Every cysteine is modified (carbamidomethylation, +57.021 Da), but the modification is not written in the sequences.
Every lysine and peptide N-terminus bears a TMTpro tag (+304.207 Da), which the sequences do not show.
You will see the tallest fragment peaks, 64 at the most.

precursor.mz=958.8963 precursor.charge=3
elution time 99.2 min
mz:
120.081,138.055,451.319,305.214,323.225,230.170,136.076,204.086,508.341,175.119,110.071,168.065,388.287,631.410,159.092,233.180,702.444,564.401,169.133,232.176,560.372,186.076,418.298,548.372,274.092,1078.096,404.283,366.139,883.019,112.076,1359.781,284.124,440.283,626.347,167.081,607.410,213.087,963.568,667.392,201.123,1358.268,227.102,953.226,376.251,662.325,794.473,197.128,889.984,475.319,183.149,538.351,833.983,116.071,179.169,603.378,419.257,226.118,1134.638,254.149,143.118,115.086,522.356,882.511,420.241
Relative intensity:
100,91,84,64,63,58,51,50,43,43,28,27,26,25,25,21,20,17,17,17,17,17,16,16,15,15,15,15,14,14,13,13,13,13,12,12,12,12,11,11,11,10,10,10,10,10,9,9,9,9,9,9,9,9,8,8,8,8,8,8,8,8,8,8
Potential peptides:
  NVLSLTN[Deamidated]KGEVFNELVGK (leaning)
Assigned peaks:
m/z 451.319: y1
m/z 508.341: y2
m/z 607.410: y3
m/z 419.257: b1
m/z 631.410: b3
m/z 883.019: b11^2
m/z 1078.096: b14^2
m/z 1134.638: b15^2
m/z 953.226: precursor-NH3^3
m/z 120.081: imm F
m/z 305.214: tag ion

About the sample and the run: Sampled organism(s): Homo sapiens. Protein cleavage by trypsin. Run on Orbitrap Exploris 480, fragmented with HCD.